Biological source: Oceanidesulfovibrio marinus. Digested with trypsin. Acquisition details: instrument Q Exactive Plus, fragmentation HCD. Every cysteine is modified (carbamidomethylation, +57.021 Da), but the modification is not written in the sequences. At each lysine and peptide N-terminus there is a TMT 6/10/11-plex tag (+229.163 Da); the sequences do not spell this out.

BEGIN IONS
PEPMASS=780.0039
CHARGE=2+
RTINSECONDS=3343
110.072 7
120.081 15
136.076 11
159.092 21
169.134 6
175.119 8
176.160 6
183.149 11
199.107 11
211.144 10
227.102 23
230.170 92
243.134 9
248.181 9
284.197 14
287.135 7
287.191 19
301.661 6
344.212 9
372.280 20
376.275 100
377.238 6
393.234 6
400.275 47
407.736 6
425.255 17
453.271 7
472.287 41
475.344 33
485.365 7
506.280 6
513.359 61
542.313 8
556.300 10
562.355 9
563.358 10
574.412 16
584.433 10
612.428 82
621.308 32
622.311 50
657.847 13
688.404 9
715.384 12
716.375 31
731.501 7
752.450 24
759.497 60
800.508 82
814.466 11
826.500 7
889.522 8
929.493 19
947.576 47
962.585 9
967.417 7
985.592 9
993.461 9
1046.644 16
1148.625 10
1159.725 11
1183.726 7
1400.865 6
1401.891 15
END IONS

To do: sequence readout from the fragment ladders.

For precursor m/z 780.0039 and charge 2+: neutral mass 1557.993 Da.

From a start of water plus a proton (19.018), the y ions read from the C-terminal end:
y1 376.275: +357.257 = K(+229.16)
y2 475.344: +99.069 = V
y3 574.412: +99.068 = V
y5 800.508: +226.096 = a gap that may be E + P (this step gives no order)
y6 947.576: +147.068 = F
y7 1046.644: +99.068 = V
y8 1159.725: +113.081 = L/I
MH+ - last y ion: 399.28 = a gap that may be A + V, or G + L/I, after taking off the terminal +229.16 (this step gives no order)

Starting from a proton (1.007), the b series reads from the N-terminus:
b1 287.191: +286.184 = G with the terminal +229.16
b2 400.275: +113.084 = L/I
b3 513.359: +113.084 = L/I
b4 612.428: +99.069 = V
b5 759.497: +147.069 = F
b7 985.592: +226.095 = a gap that may be E + P (this step gives no order)
b9 1183.726: +198.134 = possibly V + V
(MH+ - H2O) less the final b ion: 357.26 = K(+229.16)

Together the steps give GLLVF(226.095 Da)VVK, with each open stretch written as its mass. Read L as L or I.

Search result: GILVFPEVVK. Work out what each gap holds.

PE weighs 226.095, for the gap of 226.095.
The peptide's calculated mass is 1557.990 Da.

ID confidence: 99%
Fragment ions:
- y(1), 376.275
- y(2), 475.344
- y(3), 574.412
- y(5), 800.508
- y(6), 947.576
- y(7), 1046.644
- y(8), 1159.725
- b(1), 287.191
- b(2), 400.275
- b(3), 513.359
- b(4), 612.428
- b(5), 759.497
- b(7), 985.592
- b(9), 1183.726
- a(2), 372.280
- a(3), 485.365
- a(4), 584.433
- a(5), 731.501
- int PE-CO, 199.107
- int PE, 227.102
- immonium F, 120.081
- cleaved tag, 230.170